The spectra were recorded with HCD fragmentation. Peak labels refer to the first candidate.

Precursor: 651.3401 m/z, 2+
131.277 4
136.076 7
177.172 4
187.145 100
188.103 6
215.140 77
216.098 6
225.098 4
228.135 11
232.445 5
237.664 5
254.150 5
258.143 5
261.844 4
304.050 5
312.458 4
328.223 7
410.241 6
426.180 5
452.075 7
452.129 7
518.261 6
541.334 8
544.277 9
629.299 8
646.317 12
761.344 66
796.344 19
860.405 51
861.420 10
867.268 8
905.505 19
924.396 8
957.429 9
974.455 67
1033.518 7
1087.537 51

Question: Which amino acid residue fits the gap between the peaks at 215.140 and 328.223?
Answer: The separation is 113.083, consistent with leucine or isoleucine (L/I) at residue mass 113.084.

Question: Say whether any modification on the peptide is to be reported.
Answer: No reportable modification.

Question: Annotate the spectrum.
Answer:
518.261 y4
646.317 y5
761.344 y6
860.405 y7
974.455 y8
1087.537 y9
544.277 y9^2
215.140 b2
328.223 b3
541.334 b5
258.143 y2-H2O
629.299 y5-NH3
957.429 y8-NH3
187.145 a2
228.135 LN internal

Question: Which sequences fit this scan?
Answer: TLLNVDQNQEK (confidence 0.99)

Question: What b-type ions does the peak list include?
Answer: b2, b3 and b5.